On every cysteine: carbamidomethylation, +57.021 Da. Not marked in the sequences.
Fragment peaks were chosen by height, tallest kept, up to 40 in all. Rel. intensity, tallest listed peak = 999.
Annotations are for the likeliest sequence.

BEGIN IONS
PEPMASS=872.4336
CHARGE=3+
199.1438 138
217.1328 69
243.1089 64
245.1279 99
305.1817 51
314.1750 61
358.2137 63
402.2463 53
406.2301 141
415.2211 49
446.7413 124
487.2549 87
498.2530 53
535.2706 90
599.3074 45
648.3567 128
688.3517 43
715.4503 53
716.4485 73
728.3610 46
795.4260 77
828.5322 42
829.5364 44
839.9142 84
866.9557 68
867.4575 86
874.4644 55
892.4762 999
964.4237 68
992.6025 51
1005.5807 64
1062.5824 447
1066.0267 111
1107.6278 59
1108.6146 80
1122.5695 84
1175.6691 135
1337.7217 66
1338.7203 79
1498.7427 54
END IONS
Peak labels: y3 305.1817; y4 406.2301; y5 535.2706; y6 648.3567; y7 795.4260; y8 892.4762; y8++ 446.7413; y10 1062.5824; y11 1175.6691; b2 199.1438; b3 314.1750; b4 415.2211; b7 688.3517; b9 964.4237; y8-H2O 874.4644; b5-H2O 498.2530; b6-H2O 599.3074; int PF-CO 217.1328; int NQ 243.1089; int PF 245.1279; int IPF 358.2137; int PFLE 487.2549
Ranking: {"VVDTTTAM[Oxidation]EYANQLGIPFLETSAK": 0.99}
Formula: C115H183N27O40S
Theoretical neutral mass: 2614.2836 Da
Mass error: -1.8 ppm
Explained intensity: 72%
Bonds covered: 13 of 23
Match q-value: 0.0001
Source protein: AAEL005069-PA (AaeL_AAEL005069, A0A1S4F9K0)
Observed mass: 2614.279 Da
Stretches of unproven order: T5-A7, M8-E9, Y10-Q13, G15-I16, S22-K24

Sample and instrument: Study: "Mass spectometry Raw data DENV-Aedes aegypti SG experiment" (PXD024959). Species listed for the study: Aedes aegypti and Dengue virus. Proteins were digested with trypsin.